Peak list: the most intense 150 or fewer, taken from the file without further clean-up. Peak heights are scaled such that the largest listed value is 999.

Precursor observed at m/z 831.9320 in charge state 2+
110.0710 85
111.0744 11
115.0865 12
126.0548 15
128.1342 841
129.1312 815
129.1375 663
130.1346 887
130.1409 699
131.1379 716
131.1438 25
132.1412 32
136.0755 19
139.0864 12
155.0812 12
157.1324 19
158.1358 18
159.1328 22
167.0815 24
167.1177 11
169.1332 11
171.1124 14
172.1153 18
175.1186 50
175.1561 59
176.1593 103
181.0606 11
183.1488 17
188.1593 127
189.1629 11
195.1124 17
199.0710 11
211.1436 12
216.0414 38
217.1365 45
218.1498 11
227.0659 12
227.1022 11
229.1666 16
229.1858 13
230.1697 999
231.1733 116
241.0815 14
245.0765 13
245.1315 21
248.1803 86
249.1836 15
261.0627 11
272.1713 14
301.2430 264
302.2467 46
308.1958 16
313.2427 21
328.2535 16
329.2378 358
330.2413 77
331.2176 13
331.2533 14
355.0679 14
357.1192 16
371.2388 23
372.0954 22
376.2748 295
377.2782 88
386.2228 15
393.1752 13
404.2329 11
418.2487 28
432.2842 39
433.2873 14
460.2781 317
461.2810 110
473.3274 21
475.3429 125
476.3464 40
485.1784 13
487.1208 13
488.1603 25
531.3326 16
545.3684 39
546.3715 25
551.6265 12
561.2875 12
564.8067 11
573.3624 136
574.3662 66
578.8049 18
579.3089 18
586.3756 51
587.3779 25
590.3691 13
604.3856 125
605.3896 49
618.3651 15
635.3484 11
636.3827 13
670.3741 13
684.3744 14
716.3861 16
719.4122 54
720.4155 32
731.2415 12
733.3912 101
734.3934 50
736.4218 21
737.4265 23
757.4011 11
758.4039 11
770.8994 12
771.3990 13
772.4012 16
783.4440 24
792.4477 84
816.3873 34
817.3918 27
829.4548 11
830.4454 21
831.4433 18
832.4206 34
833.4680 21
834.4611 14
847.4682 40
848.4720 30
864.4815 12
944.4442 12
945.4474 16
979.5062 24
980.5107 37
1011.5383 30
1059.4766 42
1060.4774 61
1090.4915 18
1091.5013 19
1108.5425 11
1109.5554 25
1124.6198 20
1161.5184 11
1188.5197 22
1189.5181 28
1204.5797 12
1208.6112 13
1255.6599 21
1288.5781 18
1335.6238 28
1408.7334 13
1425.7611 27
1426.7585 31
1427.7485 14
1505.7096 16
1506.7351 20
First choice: (+229.16)-VMIY(+79.97)QDEVK(+229.16)
Confidence: confident, 99%
Runners-up: -
Mods: a TMT 6/10/11-plex tag on the N-terminus, phosphorylation on Y4 and a TMT 6/10/11-plex tag on K9; Chemical formula: C66[13C]8H122N13[15N]2O23PS; Theoretical neutral mass: 1661.8505 Da; Matched intensity: 78%; Bonds covered: 8 of 8; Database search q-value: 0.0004; Taxon: Homo sapiens; Precursor neutral mass: 1661.849 Da
Identified fragments: 128.1342 -> tag reporter; 129.1312 -> tag reporter; 129.1375 -> tag reporter; 130.1346 -> tag reporter; 130.1409 -> tag reporter; 131.1379 -> tag reporter; 131.1438 -> tag reporter; 132.1412 -> tag reporter isotope; 136.0755 -> imm Y; 216.0414 -> imm Y(ph); 230.1697 -> tag ion; 231.1733 -> tag ion isotope; 301.2430 -> a1; 302.2467 -> a1 isotope; 329.2378 -> b1; 330.2413 -> b1 isotope; 376.2748 -> y1; 377.2782 -> y1 isotope; 432.2842 -> a2; 433.2873 -> a2 isotope; 460.2781 -> b2; 461.2810 -> b2 isotope; 475.3429 -> y2; 476.3464 -> y2 isotope; 485.1784 -> IY(+79.97)Q internal; 487.1208 -> Y(+79.97)QD internal; 488.1603 -> MIY(+79.97) internal; 545.3684 -> a3; 546.3715 -> a3 isotope; 573.3624 -> b3; 574.3662 -> b3 isotope; 586.3756 -> y3-H2O; 587.3779 -> y3-H2O isotope; 604.3856 -> y3; 605.3896 -> y3 isotope; 719.4122 -> y4; 720.4155 -> y4 isotope; 816.3873 -> b4; 817.3918 -> b4 isotope; 829.4548 -> y5-H2O; 847.4682 -> y5; 848.4720 -> y5 isotope; 944.4442 -> b5; 1059.4766 -> b6; 1090.4915 -> y6; 1091.5013 -> y6 isotope; 1188.5197 -> b7; 1189.5181 -> b7 isotope

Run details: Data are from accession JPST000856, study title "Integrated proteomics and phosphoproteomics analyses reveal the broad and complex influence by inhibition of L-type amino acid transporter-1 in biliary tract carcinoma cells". Organism of origin: Homo sapiens. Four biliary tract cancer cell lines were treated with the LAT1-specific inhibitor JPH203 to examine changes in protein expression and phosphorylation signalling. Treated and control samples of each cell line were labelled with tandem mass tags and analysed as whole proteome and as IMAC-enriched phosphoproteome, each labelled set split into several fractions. The sample: strain: KKU-213; material: biliary tract cancer cells; extract: IMAC phosphopeptide enrichment. Peptides were generated by digestion with trypsin. The mass spectrometer was Q Exactive.